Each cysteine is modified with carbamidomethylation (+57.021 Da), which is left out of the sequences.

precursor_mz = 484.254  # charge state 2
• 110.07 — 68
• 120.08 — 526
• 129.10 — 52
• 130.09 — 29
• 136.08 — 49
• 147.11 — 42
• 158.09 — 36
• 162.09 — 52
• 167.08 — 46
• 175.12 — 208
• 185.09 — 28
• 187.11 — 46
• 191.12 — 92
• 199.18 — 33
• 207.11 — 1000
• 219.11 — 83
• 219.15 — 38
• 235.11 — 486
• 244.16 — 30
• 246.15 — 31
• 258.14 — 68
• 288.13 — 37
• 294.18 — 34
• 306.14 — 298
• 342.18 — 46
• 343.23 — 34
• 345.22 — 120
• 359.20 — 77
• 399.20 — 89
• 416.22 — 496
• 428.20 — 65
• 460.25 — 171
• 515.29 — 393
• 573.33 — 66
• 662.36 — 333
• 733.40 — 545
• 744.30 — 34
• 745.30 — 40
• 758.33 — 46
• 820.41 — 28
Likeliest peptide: SFAFVGPSR
Estimated confidence: very strong
Modified residues: none
Molecular formula: C45H66N12O12
Calculated mass: 966.4923 Da
Share of listed intensity explained: 80%
Bonds covered: 6 of 8
Source protein: NADH dehydrogenase [ubiquinone] 1 alpha subcomplex subunit 9, mitochondrial (NDUFA9, Q16795)
Protein positions: 262-270
Taxon: Homo sapiens
What each peak is:
207.11 a2
733.40 y7
120.08 immonium F
416.22 y4
235.11 b2
515.29 y5
662.36 y6
306.14 b3
175.12 y1
191.12 int. FA-CO
399.20 y4-NH3
219.11 int. FA
359.20 y3
167.08 int. PS-H2O
342.18 y3-NH3
288.13 b3-H2O
158.09 y1-NH3
185.09 int. PS

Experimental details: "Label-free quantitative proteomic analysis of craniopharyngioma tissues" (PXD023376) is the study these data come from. Species: Homo sapiens. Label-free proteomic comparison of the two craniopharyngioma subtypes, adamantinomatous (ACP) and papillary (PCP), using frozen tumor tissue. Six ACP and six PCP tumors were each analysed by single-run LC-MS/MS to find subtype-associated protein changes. Sample conditions: material: tumor tissue; clinical group: adamantinomatous craniopharyngioma. Digested with trypsin. For these measurements the instrument was Q Exactive Plus and fragmentation was done by HCD.